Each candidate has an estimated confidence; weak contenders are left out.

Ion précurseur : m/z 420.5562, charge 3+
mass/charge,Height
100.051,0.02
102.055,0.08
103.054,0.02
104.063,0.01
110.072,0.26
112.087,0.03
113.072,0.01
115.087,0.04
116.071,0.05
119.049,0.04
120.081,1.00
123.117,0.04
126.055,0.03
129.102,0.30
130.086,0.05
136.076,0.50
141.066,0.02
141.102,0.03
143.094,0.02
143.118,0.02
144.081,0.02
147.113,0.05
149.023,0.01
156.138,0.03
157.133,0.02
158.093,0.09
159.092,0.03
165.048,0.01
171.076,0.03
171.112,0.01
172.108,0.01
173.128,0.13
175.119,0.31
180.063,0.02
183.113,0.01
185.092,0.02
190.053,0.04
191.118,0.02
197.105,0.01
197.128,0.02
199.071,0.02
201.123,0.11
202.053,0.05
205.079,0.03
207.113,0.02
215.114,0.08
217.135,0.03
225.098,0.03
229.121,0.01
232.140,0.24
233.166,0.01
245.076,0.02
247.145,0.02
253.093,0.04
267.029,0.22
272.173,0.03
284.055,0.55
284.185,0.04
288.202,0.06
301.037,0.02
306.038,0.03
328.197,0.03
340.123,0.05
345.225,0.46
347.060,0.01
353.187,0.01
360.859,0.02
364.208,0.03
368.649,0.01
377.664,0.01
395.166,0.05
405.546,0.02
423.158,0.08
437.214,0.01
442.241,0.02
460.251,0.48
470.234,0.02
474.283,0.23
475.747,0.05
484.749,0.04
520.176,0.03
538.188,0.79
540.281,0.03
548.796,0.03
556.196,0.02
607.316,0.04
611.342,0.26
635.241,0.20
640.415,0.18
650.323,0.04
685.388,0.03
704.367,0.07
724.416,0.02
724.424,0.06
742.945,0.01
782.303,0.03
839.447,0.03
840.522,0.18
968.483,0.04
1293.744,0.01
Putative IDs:
1. YKEDLHWLR (prob. 99%)
Chemical formula: C59H86N16O15
Monoisotopic mass: 1258.6459 Da
Mass error: +0.7 ppm
Matched intensity: 24%
Bonds covered: 8 of 8
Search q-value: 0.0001
Measured neutral mass: 1258.647 Da
Labelled peaks: 102.06 = immonium E, 110.07 = immonium H, 112.09 = immonium R-NH3, 136.08 = immonium Y, 158.09 = y1-NH3, 159.09 = immonium W, 175.12 = y1, 288.20 = y2, 474.28 = y3, 475.75 = y7-H2O 2+, 484.75 = y7 2+, 540.28 = y8-NH3 2+, 548.80 = y8 2+, 611.34 = y4, 724.42 = y5, 839.45 = y6, 968.48 = y7

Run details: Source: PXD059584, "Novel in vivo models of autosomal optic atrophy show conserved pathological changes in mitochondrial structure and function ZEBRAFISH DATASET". Species: Danio rerio. Sample conditions: material: larval heads. Protein digestion was performed with trypsin. The spectra were recorded on Q Exactive. Charge deconvolution was applied to those fragments whose charge was readable.